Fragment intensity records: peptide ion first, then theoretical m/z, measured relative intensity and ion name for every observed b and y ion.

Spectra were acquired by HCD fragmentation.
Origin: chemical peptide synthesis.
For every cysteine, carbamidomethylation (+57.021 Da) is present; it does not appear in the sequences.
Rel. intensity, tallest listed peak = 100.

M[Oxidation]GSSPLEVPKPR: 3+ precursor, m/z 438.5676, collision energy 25
[497.319:100] y4
[468.287:72] y8++
[249.163:38] y4++
[583.830:35] y11++
[511.803:30] y9++
[298.698:20] y5++
[555.319:19] y10++
[205.064:16] b2
[596.388:13] y5
[725.430:11] y6
[718.308:9] b7
[419.761:8] y7++
[272.172:7] y2
[363.219:4] y6++
[589.265:4] b6
[292.096:3] b3
[379.128:3] b4
[400.267:3] y3
[476.181:3] b5
[838.515:3] y7
[935.567:2] y8
[175.119:1] y1

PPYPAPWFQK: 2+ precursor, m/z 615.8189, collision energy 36
[705.372:100] y5
[873.462:93] y7
[526.266:69] b5
[809.398:50] b7
[358.176:42] b3
[422.240:31] y3
[147.113:26] y1
[956.466:19] b8
[195.113:18] b2
[776.409:18] y6
[1036.525:17] y8
[275.171:15] y2
[1133.578:12] y9
[437.235:11] y7++
[455.229:11] b4
[353.190:8] y5++
[608.319:8] y4
[623.319:8] b6
[518.766:3] y8++
[1084.525:3] b9

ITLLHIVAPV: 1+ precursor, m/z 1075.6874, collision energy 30
[578.366:100] b5
[691.450:83] b6
[790.519:55] b7
[861.556:51] y8
[748.472:13] y7
[635.388:9] y6
[441.307:8] b4
[328.223:7] b3
[215.139:6] y2

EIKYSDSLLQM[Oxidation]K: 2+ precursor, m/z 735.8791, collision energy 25
[735.407:100] y6
[614.816:82] y10++
[1100.529:58] y9
[937.466:42] y8
[671.358:32] y11++
[534.292:18] b4
[294.148:16] y2
[535.291:13] y4
[371.229:11] b3
[422.207:11] y3
[850.434:11] y7
[1228.624:11] y10
[147.113:5] y1
[243.134:5] b2
[621.324:5] b5
[648.375:5] y5
[936.467:5] b8
[1049.551:5] b9
[1177.610:5] b10

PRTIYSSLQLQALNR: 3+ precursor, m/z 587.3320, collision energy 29
[601.342:100] y5
[714.426:91] y6
[473.283:76] y4
[805.420:54] b7
[842.484:47] y7
[918.504:43] b8
[1046.563:40] b9
[402.246:27] y3
[523.785:25] b9++
[289.162:17] y2
[631.356:15] b5
[718.388:13] b6
[580.327:10] b10++
[175.119:8] y1
[357.716:8] y6++
[1159.647:7] b10
[459.756:6] b8++
[644.356:4] b11++
[679.875:4] b12++
[316.182:3] b5++
[359.698:3] b6++
[955.568:3] y8
[254.161:2] b2
[421.746:2] y7++
[301.174:1] y5++

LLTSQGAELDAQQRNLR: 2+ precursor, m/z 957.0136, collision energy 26
[885.501:100] y7
[1028.526:36] b10
[175.119:15] y1
[1738.908:12] b16
[800.415:11] b8
[843.930:10] y15++
[1113.612:9] y9
[557.310:8] y9++
[543.314:7] b5
[900.472:7] y16++
[685.860:6] y12++
[1000.528:6] y8
[328.223:5] b3